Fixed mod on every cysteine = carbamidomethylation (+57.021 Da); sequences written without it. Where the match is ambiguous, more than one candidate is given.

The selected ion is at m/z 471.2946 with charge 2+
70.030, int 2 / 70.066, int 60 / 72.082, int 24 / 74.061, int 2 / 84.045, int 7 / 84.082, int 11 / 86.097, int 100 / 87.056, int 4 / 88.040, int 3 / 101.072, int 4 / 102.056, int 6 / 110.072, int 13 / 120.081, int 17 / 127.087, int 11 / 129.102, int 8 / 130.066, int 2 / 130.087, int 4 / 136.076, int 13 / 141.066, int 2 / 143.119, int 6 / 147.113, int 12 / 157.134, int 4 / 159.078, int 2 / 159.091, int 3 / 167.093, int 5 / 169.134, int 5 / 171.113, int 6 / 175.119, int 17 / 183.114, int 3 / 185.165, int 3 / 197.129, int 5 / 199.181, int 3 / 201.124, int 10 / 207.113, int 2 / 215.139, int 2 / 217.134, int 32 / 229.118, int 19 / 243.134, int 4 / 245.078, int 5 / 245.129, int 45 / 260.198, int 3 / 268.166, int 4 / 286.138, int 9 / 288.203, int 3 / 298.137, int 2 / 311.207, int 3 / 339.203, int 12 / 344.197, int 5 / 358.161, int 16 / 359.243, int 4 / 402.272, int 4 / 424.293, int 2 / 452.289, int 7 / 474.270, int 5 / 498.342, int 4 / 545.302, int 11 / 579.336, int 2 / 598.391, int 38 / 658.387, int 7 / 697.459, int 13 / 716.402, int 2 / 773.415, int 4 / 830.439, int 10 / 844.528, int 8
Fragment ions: 147.113 y_1 +K, 260.198 y_2 +L, 402.272 y_4 +AA, 598.391 y_6 +PV, 697.459 y_7 +V, 844.528 y_8 +F, 245.129 b_2 +PF, 344.197 b_3 +V, 129.102 y_1-H2O, 130.087 y_1-NH3, 217.134 a_2, 143.119 int(VA-CO), 169.134 int(VP-CO), 171.113 int(VA), 197.129 int(VP), 268.166 int(PVA), 339.203 int(PVAA), 452.289 int(PVAAL), 70.066 immonium P, 72.082 immonium V, 84.082 immonium K-NH3, 86.097 immonium L/I, 120.081 immonium F
Likeliest peptide: PFVPVAALK (confidence 99%)
Mods: none | Share of listed intensity explained: 65% | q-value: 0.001 | Residues the ladder does not order: P4-V5

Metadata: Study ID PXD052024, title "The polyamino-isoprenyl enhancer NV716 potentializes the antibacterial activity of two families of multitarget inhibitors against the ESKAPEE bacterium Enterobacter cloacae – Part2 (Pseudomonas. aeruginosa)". Sampled organism(s): Pseudomonas aeruginosa BWHPSA046. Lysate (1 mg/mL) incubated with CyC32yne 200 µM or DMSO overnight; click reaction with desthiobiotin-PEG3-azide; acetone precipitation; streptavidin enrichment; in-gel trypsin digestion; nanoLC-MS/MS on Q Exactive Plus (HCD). Conditions of this sample: strain: PAO1; material: total cell lysate; extract: streptavidin enrichment of desthiobiotin-clicked proteins. Cleavage enzyme: trypsin. For these measurements the instrument was Q Exactive Plus. Fragment m/z values are singly charged equivalents where a charge could be assigned, and as recorded otherwise.